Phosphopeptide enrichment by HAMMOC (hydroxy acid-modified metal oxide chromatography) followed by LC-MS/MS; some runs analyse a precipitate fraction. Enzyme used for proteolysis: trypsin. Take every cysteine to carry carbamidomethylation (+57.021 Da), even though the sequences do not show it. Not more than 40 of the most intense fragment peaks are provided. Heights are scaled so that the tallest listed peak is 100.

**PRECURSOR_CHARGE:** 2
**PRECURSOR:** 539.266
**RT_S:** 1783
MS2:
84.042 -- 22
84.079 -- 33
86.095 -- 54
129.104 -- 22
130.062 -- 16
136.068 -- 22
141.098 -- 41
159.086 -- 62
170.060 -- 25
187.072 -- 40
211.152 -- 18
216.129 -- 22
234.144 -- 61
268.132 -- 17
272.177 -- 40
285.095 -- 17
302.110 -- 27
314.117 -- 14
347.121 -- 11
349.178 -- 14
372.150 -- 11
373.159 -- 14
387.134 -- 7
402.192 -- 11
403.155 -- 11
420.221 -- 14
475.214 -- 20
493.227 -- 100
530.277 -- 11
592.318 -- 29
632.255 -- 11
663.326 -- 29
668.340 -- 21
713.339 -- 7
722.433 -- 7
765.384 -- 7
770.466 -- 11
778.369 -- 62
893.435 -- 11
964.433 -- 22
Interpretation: IWDAVSGDSK (near certain)
Formula: C47H72N12O17 | Monoisotopic mass: 1076.5138 Da | Residues the ladder does not order: A4-V5, S6-G7, S9-K10
Labelled peaks: [(234.144, "y_2"), (349.178, "y_3"), (493.227, "y_5"), (663.326, "y_7"), (778.369, "y_8"), (964.433, "y_9"), (129.104, "y_1-H2O"), (216.129, "y_2-H2O"), (475.214, "y_5-H2O"), (272.177, "a_2"), (530.277, "parent-H2O++"), (187.072, "int(DA)"), (302.110, "int(WD)"), (347.121, "int(SGDS)"), (84.079, "immonium K-NH3"), (86.095, "immonium L/I")]